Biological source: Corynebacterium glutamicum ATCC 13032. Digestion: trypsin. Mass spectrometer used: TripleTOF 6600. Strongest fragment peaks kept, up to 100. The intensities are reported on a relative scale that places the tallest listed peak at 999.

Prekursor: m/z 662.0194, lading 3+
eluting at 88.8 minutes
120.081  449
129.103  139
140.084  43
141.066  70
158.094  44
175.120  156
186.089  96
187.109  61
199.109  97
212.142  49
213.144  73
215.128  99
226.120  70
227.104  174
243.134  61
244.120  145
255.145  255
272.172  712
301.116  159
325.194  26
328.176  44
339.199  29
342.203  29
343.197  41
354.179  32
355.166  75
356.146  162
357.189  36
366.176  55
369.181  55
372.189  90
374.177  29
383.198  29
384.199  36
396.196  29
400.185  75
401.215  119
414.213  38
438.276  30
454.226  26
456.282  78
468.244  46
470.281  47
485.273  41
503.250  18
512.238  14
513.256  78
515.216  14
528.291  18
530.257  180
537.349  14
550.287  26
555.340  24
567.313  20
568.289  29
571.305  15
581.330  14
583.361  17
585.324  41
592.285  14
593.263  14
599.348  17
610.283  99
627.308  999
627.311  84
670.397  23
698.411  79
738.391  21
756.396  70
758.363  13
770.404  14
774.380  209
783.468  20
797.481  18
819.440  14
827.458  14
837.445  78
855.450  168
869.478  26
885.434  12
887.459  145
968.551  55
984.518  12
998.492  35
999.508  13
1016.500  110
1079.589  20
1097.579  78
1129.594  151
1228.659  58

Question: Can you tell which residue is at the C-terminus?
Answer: Residue: arginine (R).

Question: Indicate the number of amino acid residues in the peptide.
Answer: 18 residues long.

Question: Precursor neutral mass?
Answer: 1983.036 Da, obtained as 3 × (m/z − 1.00728).

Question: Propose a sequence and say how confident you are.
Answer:
1. GGADVLDKVLELFPEEPR [confident, 99%]

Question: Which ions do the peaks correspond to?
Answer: 272.172: y2+ | 120.081: F immonium | 255.145: y2-NH3+ | 774.380: y6+ | 530.257: y4+ | 227.104: internal PE | 855.450: b9+ | 356.146: internal PEE | 301.116: b4+ | 175.120: y1+ | 1129.594: y9+ | 887.459: y7+ | 401.215: y3+ | 1016.500: y8+ | 610.283: b7-H2O+ | 199.109: internal PE-CO | 186.089: b3+ | 372.189: a5+ | 627.311: y5+ | 456.282: internal VLDK | 837.445: b9-H2O+ | 1097.579: b11+ | 400.185: b5+ | 756.396: b8+ | 243.134: internal LE | 1228.659: y10+ | 968.551: b10+ | 158.094: a3+ | 343.197: internal DKV | 998.492: y8-H2O+ | 342.203: internal VLE | 383.198: y3-H2O+ | 738.391: b8-H2O+ | 1079.589: b11-H2O+ | 512.238: y4-H2O+

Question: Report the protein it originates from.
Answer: GTPase Der (der, Q8NQK6), residues 228 to 245.

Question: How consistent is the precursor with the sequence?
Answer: Error +2.5 ppm vs. calculated m/z 662.0177.

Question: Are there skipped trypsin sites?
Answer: The enzyme failed to cut after K8, giving a count of 1.

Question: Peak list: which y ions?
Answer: y1, y2, y3, y4, y5, y6, y7, y8, y9 and y10.